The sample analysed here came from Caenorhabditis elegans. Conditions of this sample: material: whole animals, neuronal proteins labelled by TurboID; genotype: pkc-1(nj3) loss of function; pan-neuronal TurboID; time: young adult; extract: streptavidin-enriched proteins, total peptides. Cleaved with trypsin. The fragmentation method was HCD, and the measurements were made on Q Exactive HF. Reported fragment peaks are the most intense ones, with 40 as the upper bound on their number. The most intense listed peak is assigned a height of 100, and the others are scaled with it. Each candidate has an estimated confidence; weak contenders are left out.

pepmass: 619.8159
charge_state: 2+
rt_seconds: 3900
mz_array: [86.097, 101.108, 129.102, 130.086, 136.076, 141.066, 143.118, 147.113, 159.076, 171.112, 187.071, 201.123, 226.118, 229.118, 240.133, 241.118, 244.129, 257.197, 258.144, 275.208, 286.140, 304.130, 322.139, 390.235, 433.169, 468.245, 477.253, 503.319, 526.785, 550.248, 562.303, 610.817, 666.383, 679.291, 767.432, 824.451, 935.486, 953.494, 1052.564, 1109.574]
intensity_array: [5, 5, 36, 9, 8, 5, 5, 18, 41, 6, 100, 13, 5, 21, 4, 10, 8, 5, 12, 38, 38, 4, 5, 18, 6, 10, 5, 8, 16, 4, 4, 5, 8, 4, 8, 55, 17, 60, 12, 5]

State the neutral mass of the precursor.
A neutral mass of 1237.617 Da follows from (m/z − 1.00728) × 2.

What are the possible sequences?
1. DAVEGTYIDKK - 99%

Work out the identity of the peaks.
immonium L/I at 86.097 | immonium K at 101.108 | y1-H2O at 129.102 | y1-NH3 at 130.086 | immonium Y at 136.076 | int(AV-CO) at 143.118 | y1 at 147.113 | a2 at 159.076 | int(AV) at 171.112 | b2 at 187.071 | int(VE-CO) at 201.123 | int(VE) at 229.118 | int(DK) at 244.129 | y2-H2O at 257.197 | a3 at 258.144 | y2 at 275.208 | b3 at 286.140 | int(GTY-H2O) at 304.130 | int(GTY) at 322.139 | y3 at 390.235 | y8-H2O++ at 468.245 | y8++ at 477.253 | y4 at 503.319 | y9++ at 526.785 | y10++ at 562.303 | precursor-H2O++ at 610.817 | y5 at 666.383 | y6 at 767.432 | y7 at 824.451 | y8-H2O at 935.486 | y8 at 953.494 | y9 at 1052.564

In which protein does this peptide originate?
Small ribosomal subunit protein uS17 (rps-11, Q20206), residues 46 to 56.

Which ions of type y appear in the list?
y1, y2, y3, y4, y5, y6, y7, y8, y9 and y10.

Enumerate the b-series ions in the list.
b2 and b3.